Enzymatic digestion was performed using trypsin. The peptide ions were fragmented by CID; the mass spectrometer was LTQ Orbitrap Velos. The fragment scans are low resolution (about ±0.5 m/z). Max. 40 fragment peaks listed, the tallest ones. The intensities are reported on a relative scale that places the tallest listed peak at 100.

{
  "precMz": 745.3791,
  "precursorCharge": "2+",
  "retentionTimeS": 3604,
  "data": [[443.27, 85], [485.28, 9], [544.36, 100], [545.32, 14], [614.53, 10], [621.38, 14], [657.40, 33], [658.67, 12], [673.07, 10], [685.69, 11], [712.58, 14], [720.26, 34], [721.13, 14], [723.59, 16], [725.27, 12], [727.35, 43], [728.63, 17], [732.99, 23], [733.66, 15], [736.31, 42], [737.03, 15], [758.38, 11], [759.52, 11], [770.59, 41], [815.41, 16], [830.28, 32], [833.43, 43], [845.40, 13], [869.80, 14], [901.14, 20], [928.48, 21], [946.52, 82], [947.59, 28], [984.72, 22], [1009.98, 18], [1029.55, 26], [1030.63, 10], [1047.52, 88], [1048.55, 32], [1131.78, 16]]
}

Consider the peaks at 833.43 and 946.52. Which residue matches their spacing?
The distance between the peaks is 113.09, which fits the residue mass of leucine or isoleucine (L/I), 113.08.

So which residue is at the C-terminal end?
Lysine (K)

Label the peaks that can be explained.
| m/z | ion |
|---|---|
| 443.27 | y4 |
| 544.36 | y5 |
| 545.32 | y5 isotope |
| 621.38 | b6 |
| 657.40 | y6 |
| 720.26 | b7 |
| 721.13 | b7 isotope |
| 736.31 | prec-H2O++ |
| 770.59 | y7 |
| 815.41 | b8-H2O |
| 833.43 | b8 |
| 928.48 | b9-H2O |
| 946.52 | b9 |
| 947.59 | b9 isotope |
| 984.72 | y9 |
| 1029.55 | b10-H2O |
| 1030.63 | b10-H2O isotope |
| 1047.52 | b10 |
| 1048.55 | b10 isotope |
| 1131.78 | y10 |

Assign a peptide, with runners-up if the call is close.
{"DGGEFDVLLTPQAK": "99%"}